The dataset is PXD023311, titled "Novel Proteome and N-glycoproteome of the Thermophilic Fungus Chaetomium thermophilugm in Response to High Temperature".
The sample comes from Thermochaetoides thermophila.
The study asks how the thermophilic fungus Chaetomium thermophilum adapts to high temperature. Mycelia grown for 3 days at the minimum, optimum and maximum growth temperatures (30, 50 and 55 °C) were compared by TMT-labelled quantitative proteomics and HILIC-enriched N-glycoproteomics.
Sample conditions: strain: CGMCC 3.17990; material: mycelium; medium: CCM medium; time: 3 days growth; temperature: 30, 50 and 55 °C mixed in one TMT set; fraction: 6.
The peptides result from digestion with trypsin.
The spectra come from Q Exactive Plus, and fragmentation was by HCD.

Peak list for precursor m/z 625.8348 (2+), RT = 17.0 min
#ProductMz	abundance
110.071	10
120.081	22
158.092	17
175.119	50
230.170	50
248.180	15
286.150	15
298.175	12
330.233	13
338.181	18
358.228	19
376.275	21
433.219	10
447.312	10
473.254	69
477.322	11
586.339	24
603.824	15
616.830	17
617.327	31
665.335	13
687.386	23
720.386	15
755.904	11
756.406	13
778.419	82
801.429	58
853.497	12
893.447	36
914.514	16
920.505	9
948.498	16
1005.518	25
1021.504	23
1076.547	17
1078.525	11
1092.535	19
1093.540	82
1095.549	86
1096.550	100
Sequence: (tmt)-QDLTNFGAR
Confidence: near certain, 99%
Close rivals: nothing close
Modifications: a TMT 6/10/11-plex tag on the N-terminus | Theoretical neutral mass: 1249.6618 Da | Precursor error: -5.4 ppm | Matched intensity: 55% | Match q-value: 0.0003 | Protein match: leucine--tRNA ligase (CTHT_0015400, G0S1Z5) | Residues the ladder does not order: none
Fragment annotation: F immonium at 120.081, y1-NH3 at 158.092, y1 at 175.119, cleaved tag at 230.170, y3-NH3 at 286.150, a1 at 330.233, b1 at 358.228, y4-NH3 at 433.219, b2 at 473.254, b3 at 586.339, prec-H2O²⁺ at 616.830, prec-NH3²⁺ at 617.327, y6 at 665.335, b4 at 687.386, y7 at 778.419, b5 at 801.429, y8 at 893.447, a6 at 920.505, b6 at 948.498, b7 at 1005.518, b8 at 1076.547